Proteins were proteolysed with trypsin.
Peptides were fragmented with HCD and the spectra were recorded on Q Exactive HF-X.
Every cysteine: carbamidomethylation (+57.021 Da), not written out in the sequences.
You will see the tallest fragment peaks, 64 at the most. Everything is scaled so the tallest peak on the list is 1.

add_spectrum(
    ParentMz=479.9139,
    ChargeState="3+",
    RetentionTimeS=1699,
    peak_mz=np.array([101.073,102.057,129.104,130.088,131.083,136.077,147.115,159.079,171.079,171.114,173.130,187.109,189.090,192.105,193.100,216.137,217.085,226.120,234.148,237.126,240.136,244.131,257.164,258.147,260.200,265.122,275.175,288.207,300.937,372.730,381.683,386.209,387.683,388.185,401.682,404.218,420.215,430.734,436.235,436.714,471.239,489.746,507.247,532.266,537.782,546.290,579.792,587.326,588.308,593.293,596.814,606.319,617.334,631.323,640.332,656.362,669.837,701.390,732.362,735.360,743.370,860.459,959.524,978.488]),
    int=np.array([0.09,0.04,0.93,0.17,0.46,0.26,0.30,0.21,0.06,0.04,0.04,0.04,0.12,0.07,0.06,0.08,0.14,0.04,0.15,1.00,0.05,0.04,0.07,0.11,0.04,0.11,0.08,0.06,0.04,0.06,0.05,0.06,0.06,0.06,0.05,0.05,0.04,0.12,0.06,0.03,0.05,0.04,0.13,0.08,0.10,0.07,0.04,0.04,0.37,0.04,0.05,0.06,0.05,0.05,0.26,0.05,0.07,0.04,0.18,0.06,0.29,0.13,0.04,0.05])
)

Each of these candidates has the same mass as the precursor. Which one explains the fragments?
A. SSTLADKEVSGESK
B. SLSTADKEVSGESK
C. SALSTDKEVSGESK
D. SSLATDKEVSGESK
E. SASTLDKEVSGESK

Select E (SASTLDKEVSGESK).

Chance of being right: 99%
Identified fragments: 147.115 is y1, 234.148 is y2, 420.215 is y4, 507.247 is y5, 606.319 is y6, 735.360 is y7, 978.488 is y9, 489.746 is y9++, 546.290 is y10++, 596.814 is y11++, 640.332 is y12++, 159.079 is b2, 129.104 is y1-H2O, 130.088 is y1-NH3, 216.137 is y2-H2O, 588.308 is y6-H2O, 537.782 is y10-NH3++, 631.323 is y12-H2O++, 131.083 is a2, 226.120 is internal VSG-H2O, 244.131 is internal VSG, 102.057 is immonium E